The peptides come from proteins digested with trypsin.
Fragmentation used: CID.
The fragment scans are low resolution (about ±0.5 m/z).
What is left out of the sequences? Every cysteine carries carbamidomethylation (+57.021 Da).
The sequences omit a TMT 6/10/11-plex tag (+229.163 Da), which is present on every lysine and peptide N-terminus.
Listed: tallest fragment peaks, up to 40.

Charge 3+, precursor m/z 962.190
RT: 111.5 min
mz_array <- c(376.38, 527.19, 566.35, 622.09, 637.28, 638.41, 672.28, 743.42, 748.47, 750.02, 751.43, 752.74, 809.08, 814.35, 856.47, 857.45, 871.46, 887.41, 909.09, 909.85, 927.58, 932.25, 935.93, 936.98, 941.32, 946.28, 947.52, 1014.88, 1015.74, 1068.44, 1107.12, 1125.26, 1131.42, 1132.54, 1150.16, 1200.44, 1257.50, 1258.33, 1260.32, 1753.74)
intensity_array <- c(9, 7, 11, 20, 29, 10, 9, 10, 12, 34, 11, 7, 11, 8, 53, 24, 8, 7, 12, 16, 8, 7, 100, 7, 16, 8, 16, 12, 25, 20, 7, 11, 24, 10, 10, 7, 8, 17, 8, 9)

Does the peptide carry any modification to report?
Negative.

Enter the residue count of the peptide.
21 residues long.

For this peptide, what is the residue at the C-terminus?
Lysine, symbol K.

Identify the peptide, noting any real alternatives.
LSLEAIPDTVNLEEPFHITCK
P(correct): 0.99

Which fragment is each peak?
376.38 y1+ | 566.35 y7++ | 637.28 y3+ | 638.41 y3+ 13C | 672.28 b4+ | 743.42 b5+ | 748.47 b12++ | 750.02 y4+ or b18+++ | 809.08 y11++ | 856.47 b6+ | 857.45 b6+ 13C | 887.41 y5+ | 909.09 y13++ | 1014.88 y15++ | 1068.44 b8+ or b17++ | 1107.12 y17++ | 1131.42 y7+ | 1132.54 y7+ 13C | 1753.74 b14+

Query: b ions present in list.
b4, b5, b6, b12 and b14.